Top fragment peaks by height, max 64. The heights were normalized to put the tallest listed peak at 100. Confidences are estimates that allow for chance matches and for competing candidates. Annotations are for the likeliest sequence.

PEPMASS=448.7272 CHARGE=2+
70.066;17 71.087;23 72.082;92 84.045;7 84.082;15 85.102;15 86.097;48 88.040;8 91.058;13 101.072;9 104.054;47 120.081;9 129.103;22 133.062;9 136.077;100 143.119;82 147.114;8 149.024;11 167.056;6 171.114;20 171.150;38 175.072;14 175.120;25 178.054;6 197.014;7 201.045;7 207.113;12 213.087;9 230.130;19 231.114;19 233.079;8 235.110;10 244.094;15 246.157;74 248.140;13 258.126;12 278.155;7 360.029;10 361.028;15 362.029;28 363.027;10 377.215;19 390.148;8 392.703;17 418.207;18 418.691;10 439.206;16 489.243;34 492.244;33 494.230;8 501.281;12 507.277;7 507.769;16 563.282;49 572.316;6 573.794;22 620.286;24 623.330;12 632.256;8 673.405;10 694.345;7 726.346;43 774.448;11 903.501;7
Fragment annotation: 175.120 is y1+ +R, 377.215 is y3+ +TT, 492.244 is y4+ +D, 563.282 is y5+ +A, 726.346 is y6+ +Y, 171.114 is b2+ +GL, 143.119 is a2+, 86.097 is imm. L/I, 88.040 is imm. D, 136.077 is imm. Y
Shortlist: {"GLYADTTR": "almost certain"}
Modified residues: none
Formula: C38H61N11O14
Calculated monoisotopic mass: 895.4399 Da
Bonds covered: 5 of 7
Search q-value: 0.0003
Stretches of unproven order: G1-L2

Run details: The proteins had been digested by trypsin. MS/MS acquired on Q Exactive.